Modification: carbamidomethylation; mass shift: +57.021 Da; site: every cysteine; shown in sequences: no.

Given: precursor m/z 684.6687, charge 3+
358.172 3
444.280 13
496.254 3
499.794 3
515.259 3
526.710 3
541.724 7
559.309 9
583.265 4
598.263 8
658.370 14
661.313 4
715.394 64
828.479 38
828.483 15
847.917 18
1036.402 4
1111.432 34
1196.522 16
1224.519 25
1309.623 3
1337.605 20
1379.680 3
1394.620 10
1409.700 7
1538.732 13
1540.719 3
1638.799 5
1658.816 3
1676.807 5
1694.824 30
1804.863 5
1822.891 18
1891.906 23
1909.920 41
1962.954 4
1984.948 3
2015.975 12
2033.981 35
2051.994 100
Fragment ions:
- 444.280: y4+
- 559.309: y5+ +D
- 658.370: y6+ +V
- 715.394: y7+ +G
- 828.483: y8+ +L
- 499.794: y10++ +GI
- 1538.732: y15+
- 1694.824: y17+ +GV
- 847.917: y17++
- 1822.891: y18+ +Q
- 1909.920: y19+ +S
- 358.172: b4+
- 1111.432: b12+
- 1224.519: b13+ +I
- 1337.605: b14+ +L
- 1394.620: b15+ +G
- 1676.807: y17-H2O+
- 1804.863: y18-H2O+
- 1891.906: y19-H2O+
- 1962.954: y20-H2O+
- 496.254: b6-H2O+
- 1036.402: b11-H2O+
- 1196.522: a13+
- 2051.994: prec+
Top candidate: AASQGVEGSGWGILGVDPISK with an aluminium ion in place of three protons (+23.958 Da); the site is not settled [good]
Observed mass: 2050.984 Da

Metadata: Species sampled: Akkermansia muciniphila ATCC BAA-835. Experimental condition: strain: ATCC BAA-835; treatment: monoculture; medium: BHI base medium; material: cell pellet; time: 24 h. Enzymatic digestion was performed using trypsin. Measurements were performed with timsTOF Pro as the instrument.